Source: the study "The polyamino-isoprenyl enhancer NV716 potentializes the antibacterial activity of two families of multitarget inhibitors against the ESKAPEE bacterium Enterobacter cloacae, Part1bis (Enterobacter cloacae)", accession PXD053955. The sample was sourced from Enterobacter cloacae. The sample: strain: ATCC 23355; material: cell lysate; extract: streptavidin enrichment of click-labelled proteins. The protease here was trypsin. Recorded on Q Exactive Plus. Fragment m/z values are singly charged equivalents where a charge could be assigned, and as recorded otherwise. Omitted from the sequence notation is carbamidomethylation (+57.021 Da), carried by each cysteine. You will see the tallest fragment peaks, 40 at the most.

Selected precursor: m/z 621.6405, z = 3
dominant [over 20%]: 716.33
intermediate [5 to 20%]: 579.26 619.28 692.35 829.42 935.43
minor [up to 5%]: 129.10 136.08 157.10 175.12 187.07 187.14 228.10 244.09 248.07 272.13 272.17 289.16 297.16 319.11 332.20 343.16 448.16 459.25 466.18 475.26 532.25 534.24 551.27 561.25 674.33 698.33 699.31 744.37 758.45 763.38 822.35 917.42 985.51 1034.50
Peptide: SCAFLIADGVIPSNENR
Conf.: near certain, 99%
Formula: C79H127N23O27S | Error: +0.2 ppm | Share of listed intensity explained: 91% | Cleavages seen: 14 of 16 | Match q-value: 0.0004 | Protein: Alanine--tRNA ligase (alaS, A0A7H8UDQ4) | Protein's organism: Enterobacter cloacae | Order not shown by the fragments: S1-C2, N14-E15
Fragment assignments:
129.10,internal-GV-CO
157.10,internal-GV
175.12,y(1)
187.07,internal-AD
244.09,internal-NE
248.07,b(2)
289.16,y(2)
319.11,b(3)
332.20,internal-AFL
343.16,internal-ADGV
448.16,b(4)-H2O
466.18,b(4)
532.25,y(4)
551.27,a(5)
561.25,b(5)-H2O
579.26,b(5)
619.28,y(5)
674.33,b(6)-H2O
692.35,b(6)
698.33,y(6)-H2O
699.31,y(6)-NH3
716.33,y(6)
763.38,b(7)
829.42,y(7)
917.42,b(9)-H2O
935.43,b(9)
985.51,y(9)
1034.50,b(10)